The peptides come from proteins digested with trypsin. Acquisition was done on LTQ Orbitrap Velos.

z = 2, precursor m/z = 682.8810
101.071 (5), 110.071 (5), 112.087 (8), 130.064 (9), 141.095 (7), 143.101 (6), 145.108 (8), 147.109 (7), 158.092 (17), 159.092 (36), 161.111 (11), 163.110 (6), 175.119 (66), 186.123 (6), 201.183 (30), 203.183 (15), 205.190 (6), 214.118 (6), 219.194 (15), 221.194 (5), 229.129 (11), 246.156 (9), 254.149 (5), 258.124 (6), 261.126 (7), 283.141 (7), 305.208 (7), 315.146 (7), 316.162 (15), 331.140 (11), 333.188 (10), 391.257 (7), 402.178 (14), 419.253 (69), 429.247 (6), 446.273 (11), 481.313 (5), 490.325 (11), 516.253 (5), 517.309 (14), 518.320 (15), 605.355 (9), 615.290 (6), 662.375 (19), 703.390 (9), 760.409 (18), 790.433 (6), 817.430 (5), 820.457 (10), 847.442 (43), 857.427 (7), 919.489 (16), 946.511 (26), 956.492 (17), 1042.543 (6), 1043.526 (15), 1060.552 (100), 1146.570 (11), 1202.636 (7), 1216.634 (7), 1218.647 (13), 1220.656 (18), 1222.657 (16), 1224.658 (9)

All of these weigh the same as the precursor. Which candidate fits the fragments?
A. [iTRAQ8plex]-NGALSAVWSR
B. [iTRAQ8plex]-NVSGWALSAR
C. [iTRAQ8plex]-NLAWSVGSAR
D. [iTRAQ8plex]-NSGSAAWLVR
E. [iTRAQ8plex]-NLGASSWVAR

It's B: [iTRAQ8plex]-NVSGWALSAR. Match counts for b and y ions: 3 for A, 14 for B, 5 for C, 3 for D and 4 for E.

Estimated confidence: confident, 99%
Assignments: {"419.25": "b(1)", "175.12": "y(1)", "847.44": "y(8)", "159.09": "imm(W)", "946.51": "y(9)", "662.38": "b(4)", "760.41": "y(7)", "158.09": "y(1)-NH3", "919.49": "b(6)", "518.32": "b(2)", "316.16": "y(3)-NH3", "517.31": "y(5)", "402.18": "int SGWA", "331.14": "int SGW", "446.27": "y(4)", "229.13": "y(2)-NH3", "490.33": "a(2)", "333.19": "y(3)", "605.36": "b(3)", "246.16": "y(2)", "703.39": "y(6)", "112.09": "imm(R-NH3)", "315.15": "int GWA", "391.26": "a(1)", "429.25": "y(4)-NH3", "258.12": "int WA"}